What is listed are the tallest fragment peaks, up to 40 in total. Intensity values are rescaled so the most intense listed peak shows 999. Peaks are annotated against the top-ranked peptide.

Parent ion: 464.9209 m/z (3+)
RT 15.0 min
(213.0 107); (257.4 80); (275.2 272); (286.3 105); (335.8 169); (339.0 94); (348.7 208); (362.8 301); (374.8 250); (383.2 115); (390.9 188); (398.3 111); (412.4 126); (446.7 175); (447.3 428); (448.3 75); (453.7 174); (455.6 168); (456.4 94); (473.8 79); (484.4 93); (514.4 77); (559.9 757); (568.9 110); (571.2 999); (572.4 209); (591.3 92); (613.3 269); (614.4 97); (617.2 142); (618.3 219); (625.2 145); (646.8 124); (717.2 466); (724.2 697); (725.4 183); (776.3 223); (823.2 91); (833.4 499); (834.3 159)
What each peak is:
- 275.2: y2
- 447.3: y4
- 617.2: y6
- 390.9: y7++
- 455.6: y8++
- 591.3: y10++
- 213.0: b2
- 484.4: b4
- 613.3: b5
- 776.3: b6
- 833.4: b7
- 473.8: b8++
- 559.9: b10++
- 448.3: y4 M+1
- 614.4: b5 M+1
- 834.3: b7 M+1
Rank 1: LVRDEYGIGDKK, 99%
Mods: none
Elemental formula: C61H101N17O20
Error: -0.0 ppm
Explained intensity: 41%
Backbone bonds with an ion: 7 of 11
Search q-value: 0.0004
From protein: Protein RecA (recA, A0A2T5ILH1)
Protein positions: 324-335
Taxon: Trichococcus patagoniensis
Measured neutral mass: 1391.741 Da
Residues whose order the peaks leave open: L1-V2, R3-D4, G9-D10

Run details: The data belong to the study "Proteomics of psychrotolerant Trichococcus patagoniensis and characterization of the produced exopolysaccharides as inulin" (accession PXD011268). Material from Trichococcus patagoniensis was analysed. Conditions of this sample: strain: DSM 18806T; material: cells; treatment: growth at 30 °C; extract: French press lysate, in-gel tryptic digest; fraction: gel slice b. The peptides come from proteins digested with trypsin. Acquisition details: instrument LTQ Orbitrap, fragmentation CID. The fragment scans are low resolution (about ±0.5 m/z).